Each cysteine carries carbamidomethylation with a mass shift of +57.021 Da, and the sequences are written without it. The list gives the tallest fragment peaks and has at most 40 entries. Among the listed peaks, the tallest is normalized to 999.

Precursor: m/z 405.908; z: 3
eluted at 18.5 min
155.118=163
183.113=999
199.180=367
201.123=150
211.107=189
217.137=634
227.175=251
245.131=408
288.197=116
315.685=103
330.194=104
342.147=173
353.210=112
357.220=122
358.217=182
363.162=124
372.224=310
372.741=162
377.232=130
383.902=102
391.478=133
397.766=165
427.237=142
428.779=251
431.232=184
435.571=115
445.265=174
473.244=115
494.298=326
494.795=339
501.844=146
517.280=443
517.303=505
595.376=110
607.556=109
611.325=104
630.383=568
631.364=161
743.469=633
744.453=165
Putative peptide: EVMILITGAHK[Label:2H(4)] - 0.99
Elemental formula: C54H90[2H]4N14O15S; Calculated mass: 1214.6995 Da; Share of listed intensity explained: 36%; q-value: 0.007; Order not shown by the fragments: E1-V2, T7-A9, H10-K11
Peak labels:
155.118=163 ?
183.113=999 ?
199.180=367 ?
201.123=150 a2
211.107=189 b2-H2O
217.137=634 ?
227.175=251 ?
245.131=408 ?
288.197=116 y2
315.685=103 ?
330.194=104 ?
342.147=173 b3-H2O
353.210=112 ?
357.220=122 ?
358.217=182 int(MIL)
363.162=124 ?
372.224=310 ?
372.741=162 ?
377.232=130 ?
383.902=102 ?
391.478=133 ?
397.766=165 ?
427.237=142 ?
428.779=251 y8(2+)
431.232=184 ?
435.571=115 ?
445.265=174 ?
473.244=115 b4
494.298=326 y9(2+)
494.795=339 y9(2+)+i
501.844=146 ?
517.280=443 ?
517.303=505 y5
595.376=110 ?
607.556=109 ?
611.325=104 ?
630.383=568 y6
631.364=161 ?
743.469=633 y7
744.453=165 ?

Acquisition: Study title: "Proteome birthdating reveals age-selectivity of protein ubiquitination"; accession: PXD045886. The sample derives from Homo sapiens. The sample: treatment: vehicle (DMSO). enzyme=trypsin. The peptide ions were fragmented by HCD; the mass spectrometer was Orbitrap Fusion Lumos.